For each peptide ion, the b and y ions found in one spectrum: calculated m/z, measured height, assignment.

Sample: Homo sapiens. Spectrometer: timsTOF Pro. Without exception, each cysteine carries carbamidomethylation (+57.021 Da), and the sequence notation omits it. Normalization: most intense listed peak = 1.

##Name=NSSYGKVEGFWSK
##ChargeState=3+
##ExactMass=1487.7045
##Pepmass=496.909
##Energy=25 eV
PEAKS
420.224 0.61 <y3>
519.274 0.55 <y9²⁺>
600.806 0.67 <y10²⁺>
624.314 0.52 <y5>
644.322 1.00 <y11²⁺>
687.838 0.07 <y12²⁺>
753.357 0.61 <y6>
852.425 0.40 <y7>

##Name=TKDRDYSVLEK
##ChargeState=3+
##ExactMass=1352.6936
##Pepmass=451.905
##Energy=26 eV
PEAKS
276.155 0.23 <y2>
308.656 0.81 <b5²⁺>
389.239 0.67 <y3>
483.238 0.67 <b8²⁺>
488.308 0.50 <y4>
501.278 0.41 <b4>
505.269 1.00 <y8²⁺>
539.780 0.82 <b9²⁺>
562.783 0.92 <y9²⁺>
575.340 0.59 <y5>
616.305 0.65 <b5>
626.830 0.78 <y10²⁺>
738.403 0.53 <y6>
779.368 0.58 <b6>
866.400 0.41 <b7>
965.469 0.47 <b8>

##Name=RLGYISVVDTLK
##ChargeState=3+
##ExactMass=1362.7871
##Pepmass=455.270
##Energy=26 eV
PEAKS
260.197 0.36 <y2>
327.214 0.32 <b3>
337.708 0.25 <y6²⁺>
345.700 0.28 <b6²⁺>
361.245 0.18 <y3>
476.271 0.24 <y4>
490.277 1.00 <b4>
575.340 0.24 <y5>
603.361 0.41 <b5>
604.350 0.31 <y11²⁺>
674.408 0.26 <y6>
690.393 0.26 <b6>
761.440 0.45 <y7>
789.462 0.21 <b7>

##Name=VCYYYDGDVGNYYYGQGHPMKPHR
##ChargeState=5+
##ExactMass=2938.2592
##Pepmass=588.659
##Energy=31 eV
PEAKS
260.106 0.47 <b2>
383.213 0.40 <y6²⁺>
409.231 0.24 <y3>
423.170 0.42 <b3>
451.743 0.33 <y7²⁺>
480.253 0.35 <y8²⁺>
537.326 0.37 <y4>
544.283 0.56 <y9²⁺>
572.793 1.00 <y10²⁺>
586.233 0.46 <b4>
654.325 0.91 <y11²⁺>
668.366 0.29 <y5>
735.857 0.49 <y12²⁺>
749.296 0.37 <b5>
765.419 0.74 <y6>
817.388 0.18 <y13²⁺>
902.478 0.20 <y7>
902.920 0.30 <y15²⁺>
921.345 0.21 <b7>
959.499 0.46 <y8>
1036.372 0.31 <b8>
1144.579 0.25 <y10>
1192.462 0.24 <b10>

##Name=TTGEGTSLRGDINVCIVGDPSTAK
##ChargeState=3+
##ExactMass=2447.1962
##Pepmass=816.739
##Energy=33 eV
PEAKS
218.150 0.33 <y2>
319.198 0.29 <y3>
387.703 0.69 <y8²⁺>
389.167 0.47 <b4>
406.230 0.30 <y4>
444.245 0.50 <y9²⁺>
503.282 0.80 <y5>
524.261 1.00 <y10²⁺>
547.236 0.26 <b6>
573.795 0.54 <y11²⁺>
618.309 0.05 <y6>
651.818 0.76 <b13²⁺>
675.331 0.90 <y7>
687.358 0.44 <y13²⁺>
701.352 0.44 <b14²⁺>
774.399 0.47 <y8>
781.367 0.39 <b15²⁺>
837.909 0.56 <b16²⁺>
851.433 0.31 <y16²⁺>
887.444 0.43 <b17²⁺>
887.483 0.77 <y9>
903.453 0.45 <b9>
973.468 0.37 <b19²⁺>
1021.994 0.26 <b20²⁺>
1030.526 0.34 <y20²⁺>
1047.514 0.31 <y10>
1075.501 0.13 <b11>
1095.047 0.40 <y21²⁺>
1123.558 0.38 <y22²⁺>
1188.585 0.33 <b12>
1302.628 0.45 <b13>

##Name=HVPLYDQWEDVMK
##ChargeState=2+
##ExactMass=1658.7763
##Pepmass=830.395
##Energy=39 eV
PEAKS
237.135 1.00 <b2>
377.222 0.39 <y3>
447.271 0.34 <b4>
492.249 0.29 <y4>
610.335 0.92 <b5>
725.362 0.45 <b6>
807.371 0.68 <y6>
853.420 0.40 <b7>
935.429 0.95 <y7>
1050.456 0.63 <y8>
1213.519 0.39 <y9>
1283.569 0.38 <b10>
1423.656 0.29 <y11>